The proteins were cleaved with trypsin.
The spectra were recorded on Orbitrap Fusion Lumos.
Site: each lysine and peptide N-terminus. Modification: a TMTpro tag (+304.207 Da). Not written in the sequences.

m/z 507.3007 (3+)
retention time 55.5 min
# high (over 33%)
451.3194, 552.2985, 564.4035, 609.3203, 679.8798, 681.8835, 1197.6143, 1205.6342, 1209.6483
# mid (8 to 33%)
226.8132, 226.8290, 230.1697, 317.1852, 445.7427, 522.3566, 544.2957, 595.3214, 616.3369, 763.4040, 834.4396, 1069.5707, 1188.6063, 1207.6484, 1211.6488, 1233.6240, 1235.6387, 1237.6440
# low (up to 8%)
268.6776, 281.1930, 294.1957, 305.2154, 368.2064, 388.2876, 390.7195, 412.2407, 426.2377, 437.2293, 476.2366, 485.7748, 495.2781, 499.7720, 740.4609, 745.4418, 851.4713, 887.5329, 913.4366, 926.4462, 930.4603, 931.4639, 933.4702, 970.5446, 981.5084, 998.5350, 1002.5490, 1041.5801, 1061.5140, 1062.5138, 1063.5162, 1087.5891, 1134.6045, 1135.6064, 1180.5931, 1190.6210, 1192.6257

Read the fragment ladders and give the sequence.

A precursor at m/z 507.3007 with charge 3+ means a neutral mass of 1518.880 Da.

y ions: C-terminus first, starting mass water plus a proton (19.018):
y1 451.3194: +432.3016 = K(+304.21)
y2 522.3566: +71.0372 = A
y4 740.4609: +218.1043 = perhaps A + F (order unknown)
y5 887.5329: +147.0720 = F
y6 1002.5490: +115.0161 = D
Gap from the last y ion to MH+: 517.34 = perhaps G + R, after taking off the terminal +304.21 (order unknown)

From the N-terminus, the b series, with one proton (1.007) as its origin:
b ion 851.4713: +850.4640 = unidentified residues
b ion 998.5350: +147.0637 = F
b ion 1069.5707: +71.0357 = A
From the last b ion to the whole peptide (MH+, less water): 432.31 = K(+304.21)

The complement of y 740.4609 lies 71.04 from b 851.4713: A

Partial sequence: <gap 517.34>DFAFAK.

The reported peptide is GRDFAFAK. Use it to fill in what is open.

[+304.2071]-GR accounts for the 517.34 gap (calc. 517.330).
The peptide's calculated mass is 1518.880 Da.

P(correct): 99%
Fragment ions:
- 451.3194: y_1
- 522.3566: y_2
- 616.3369: b_3-NH3
- 763.4040: b_4-NH3
- 317.1852: b_3++
- 834.4396: b_5-NH3
- 1069.5707: b_7
- 499.7720: b_6++
- 305.2154: cleaved tag
- 1041.5801: a_7
- 740.4609: y_4
- 981.5084: b_6-NH3
- 426.2377: b_5++
- 851.4713: b_5
- 998.5350: b_6
- 1002.5490: y_6
- 390.7195: b_4++
- 887.5329: y_5
- 970.5446: a_6